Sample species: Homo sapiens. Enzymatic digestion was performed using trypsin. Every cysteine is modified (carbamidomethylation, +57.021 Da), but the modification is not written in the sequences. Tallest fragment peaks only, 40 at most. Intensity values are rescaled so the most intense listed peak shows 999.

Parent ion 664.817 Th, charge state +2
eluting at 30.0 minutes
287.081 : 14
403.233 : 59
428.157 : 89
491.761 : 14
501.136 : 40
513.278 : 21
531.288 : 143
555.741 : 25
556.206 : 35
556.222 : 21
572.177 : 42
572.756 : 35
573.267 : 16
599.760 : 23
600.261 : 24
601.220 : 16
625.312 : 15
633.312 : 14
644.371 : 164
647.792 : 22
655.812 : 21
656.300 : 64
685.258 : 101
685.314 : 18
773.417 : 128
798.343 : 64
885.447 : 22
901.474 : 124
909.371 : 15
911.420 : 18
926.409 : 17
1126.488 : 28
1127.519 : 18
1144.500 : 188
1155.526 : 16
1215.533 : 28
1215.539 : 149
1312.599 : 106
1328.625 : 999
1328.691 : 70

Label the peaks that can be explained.
y3+ +IDR 403.233, y4+ +Q 531.288, y5+ +L 644.371, y6+ +E 773.417, y7+ +Q 901.474, y8+ +Y[+79.9663] 1144.500, y8++ 572.756, y9+ +A 1215.539, b3+ +LAY[+79.9663] 428.157, b4+ +Q 556.222, b5+ +E 685.258, b6+ +L 798.343, b7+ +Q 926.409, y4-H2O+ 513.278, y8-H2O+ 1126.488, y9-NH3++ 599.760, b7-NH3+ 909.371, prec-H2O++ 655.812, prec-NH3++ 656.300, prec+ 1328.625, Y[+79.9663]QE internal 501.136, AY[+79.9663]QE internal 572.177, y9-NH3++ 13C 600.261

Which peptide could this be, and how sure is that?
LAY[+79.9663]QELQIDR
Posterior probability: 0.99

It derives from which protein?
ADP-ribosylation factor GTPase-activating protein 2 (ARFGAP2, Q8N6H7), residues 276 to 285.

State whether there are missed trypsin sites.
No.